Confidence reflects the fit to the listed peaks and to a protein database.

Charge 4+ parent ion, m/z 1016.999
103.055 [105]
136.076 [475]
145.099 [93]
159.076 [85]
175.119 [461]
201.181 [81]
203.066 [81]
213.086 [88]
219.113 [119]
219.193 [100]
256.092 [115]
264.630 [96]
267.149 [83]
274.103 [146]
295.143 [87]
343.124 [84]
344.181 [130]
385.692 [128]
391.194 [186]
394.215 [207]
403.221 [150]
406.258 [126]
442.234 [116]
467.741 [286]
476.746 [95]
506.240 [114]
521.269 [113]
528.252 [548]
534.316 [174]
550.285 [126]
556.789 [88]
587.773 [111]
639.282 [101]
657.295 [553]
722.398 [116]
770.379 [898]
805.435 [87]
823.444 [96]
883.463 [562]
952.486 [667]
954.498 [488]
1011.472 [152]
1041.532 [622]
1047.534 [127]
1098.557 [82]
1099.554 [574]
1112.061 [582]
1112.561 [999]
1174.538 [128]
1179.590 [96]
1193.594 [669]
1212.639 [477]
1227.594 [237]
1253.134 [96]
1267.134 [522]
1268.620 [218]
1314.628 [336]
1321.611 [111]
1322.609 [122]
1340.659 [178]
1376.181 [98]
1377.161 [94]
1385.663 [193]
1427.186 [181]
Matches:
1) (itraq8)-TQSTTEFLPLGDDREVEYFFASDASAIIEHTDR (firm)
Modified residues: an iTRAQ 8-plex tag on the N-terminus | Monoisotopic mass: 4063.9594 Da | Intensity explained: 80% | Source protein: glutamine--fructose-6-phosphate transaminase (isomerizing) (C7M84_025573, A0A423TXW9)
Annotation:
103.055 [105] [unassigned]
136.076 [475] [Y immonium]
145.099 [93] [unassigned]
159.076 [85] [int(AS)]
175.119 [461] [y1]
201.181 [81] [unassigned]
203.066 [81] [int(SD)]
213.086 [88] [unassigned]
219.113 [119] [int(FA)]
219.193 [100] [unassigned]
256.092 [115] [int(ASD-18)]
264.630 [96] [y4^2]
267.149 [83] [int(FF-28)]
274.103 [146] [int(ASD)]
295.143 [87] [int(FF)]
343.124 [84] [unassigned]
344.181 [130] [unassigned]
385.692 [128] [y6^2]
391.194 [186] [y3]
394.215 [207] [unassigned]
403.221 [150] [unassigned]
406.258 [126] [b1]
442.234 [116] [y7^2]
467.741 [286] [unassigned]
476.746 [95] [unassigned]
506.240 [114] [unassigned]
521.269 [113] [y9^2]
528.252 [548] [y4]
534.316 [174] [b2]
550.285 [126] [unassigned]
556.789 [88] [y10^2]
587.773 [111] [unassigned]
639.282 [101] [y5-18]
657.295 [553] [y5]
722.398 [116] [b4]
770.379 [898] [y6]
805.435 [87] [b5-18]
823.444 [96] [b5]
883.463 [562] [y7]
952.486 [667] [b6]
954.498 [488] [y8]
1011.472 [152] [unassigned]
1041.532 [622] [y9]
1047.534 [127] [b16^2]
1098.557 [82] [unassigned]
1099.554 [574] [b7]
1112.061 [582] [b17^2]
1112.561 [999] [y10]
1174.538 [128] [unassigned]
1179.590 [96] [unassigned]
1193.594 [669] [b18^2]
1212.639 [477] [b8]
1227.594 [237] [y11]
1253.134 [96] [unassigned]
1267.134 [522] [b19^2]
1268.620 [218] [unassigned]
1314.628 [336] [y12]
1321.611 [111] [unassigned]
1322.609 [122] [unassigned]
1340.659 [178] [b20^2]
1376.181 [98] [b21^2]
1377.161 [94] [unassigned]
1385.663 [193] [y13]
1427.186 [181] [unassigned]

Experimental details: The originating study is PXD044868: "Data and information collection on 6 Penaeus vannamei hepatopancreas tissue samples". The sample was sourced from Penaeus vannamei. Conditions of this sample: material: hepatopancreas; treatment: white spot syndrome virus infection; time: 12 h post infection. Enzyme used for proteolysis: trypsin. Note that the instrument was Q Exactive HF.